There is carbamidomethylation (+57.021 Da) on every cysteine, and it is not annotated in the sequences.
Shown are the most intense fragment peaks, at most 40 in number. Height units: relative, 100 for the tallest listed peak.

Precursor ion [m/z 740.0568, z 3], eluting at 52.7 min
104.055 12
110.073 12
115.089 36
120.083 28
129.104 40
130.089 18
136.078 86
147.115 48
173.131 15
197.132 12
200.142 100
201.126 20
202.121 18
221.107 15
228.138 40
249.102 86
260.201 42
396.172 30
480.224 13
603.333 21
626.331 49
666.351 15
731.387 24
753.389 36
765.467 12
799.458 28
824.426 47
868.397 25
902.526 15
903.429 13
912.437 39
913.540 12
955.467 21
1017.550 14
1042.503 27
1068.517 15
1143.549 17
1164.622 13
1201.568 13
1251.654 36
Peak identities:
y1: 147.115
y2: 260.201
y5: 666.351
y6: 753.389
y7: 824.426
y8: 955.467
y9: 1042.503
y10: 1143.549
b2: 200.142
b6: 603.333
b8: 799.458
y1-H2O: 129.104
y1-NH3: 130.089
PV internal: 197.132
immonium M: 104.055
immonium F: 120.083
immonium Y: 136.078
Proposed sequence: AKFNAAPVLYTSMASYQDLK
Probability correct: 99%
Modifications: none | Molecular formula: C101H156N24O30S | Precursor mass error: +15.6 ppm | Protein: Putative hemin transport system permease protein HrtB (BTBSAS_210012, A0A1D2KDE2) | Location: 168-187 | Measured neutral mass: 2217.149 Da | Residues the ladder does not order: A1-K2, F3-A6, P7-V8, L9-Y10, Y16-D18

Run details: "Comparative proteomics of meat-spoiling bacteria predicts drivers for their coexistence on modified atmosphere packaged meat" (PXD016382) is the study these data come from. Conditions of this sample: material: bacterial cells; medium: meat simulation medium; time: exponential growth phase. Peptides were produced with trypsin as the protease. Instrument: Q Exactive HF-X; fragmentation: HCD.